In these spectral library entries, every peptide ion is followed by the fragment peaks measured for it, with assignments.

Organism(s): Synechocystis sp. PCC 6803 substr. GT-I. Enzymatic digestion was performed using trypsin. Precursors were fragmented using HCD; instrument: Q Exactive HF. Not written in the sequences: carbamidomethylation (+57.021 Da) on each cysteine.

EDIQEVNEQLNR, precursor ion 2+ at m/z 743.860
112.088 10 imm R-NH3; 129.102 11; 131.118 49; 147.076 28; 173.092 11; 175.119 170 y1+; 181.060 14; 183.113 11; 199.072 47; 201.124 80 internal DI-CO
209.753 129; 213.087 15; 214.119 11 internal VN; 217.082 38 a2+; 225.123 15; 227.066 150 b2-H2O+; 229.119 42 internal DI; 230.114 29 internal QE-CO; 240.098 44 internal QE-H2O; 241.082 75
242.139 13; 242.150 211 internal IQ; 244.093 28 internal NE; 245.077 646 b2+; 258.109 263 internal QE; 271.151 11 y2-H2O+; 272.135 32 y2-NH3+; 289.162 251 y2+; 294.144 64; 299.062 36
304.189 16; 312.155 274; 317.193 16; 330.165 34 a3+; 339.167 45; 340.150 243 b3-H2O+; 343.161 13 internal EVN; 354.166 30; 356.107 12; 357.177 151 internal DIQ
358.160 141 b3+; 359.029 13; 367.162 13; 371.193 68 internal IQE; 372.152 32 internal NEQ; 375.187 52; 385.172 10; 402.246 179 y3+; 440.216 25; 450.199 11
454.195 14; 468.209 169 b4-H2O+; 469.190 13 b4-NH3+; 470.263 14 internal IQEV; 485.153 14; 485.237 13 internal NEQL; 486.219 120 b4+; 502.178 28; 513.278 40 y4-NH3+; 530.305 301 y4+
547.274 41; 552.232 27; 556.279 244 y9-H2O++; 565.233 10; 565.284 37 y9++; 580.227 10; 583.236 57; 587.269 15 a5+; 597.252 124 b5-H2O+; 598.247 16
601.245 17; 604.809 12; 615.262 136 b5+; 641.338 27 y5-H2O+; 659.347 214 y5+; 676.304 41; 686.339 12 a6+; 696.322 33 b6-H2O+; 714.330 16 b6+; 739.336 14
755.379 17 y6-H2O+; 756.364 95 y6-NH3+; 773.390 999 y6+; 784.358 45; 855.435 47 y7-NH3+; 872.458 845 y7+; 883.429 17; 969.512 13; 983.492 104 y8-H2O+; 984.483 98 y8-NH3+
1001.501 975 y8+; 1084.520 11; 1094.518 14; 1095.507 34; 1111.547 45 y9-H2O+; 1112.536 243 y9-NH3+; 1129.560 489 y9+; 1140.534 14; 1242.650 53 y10+; 1368.658 13
Reliability: very high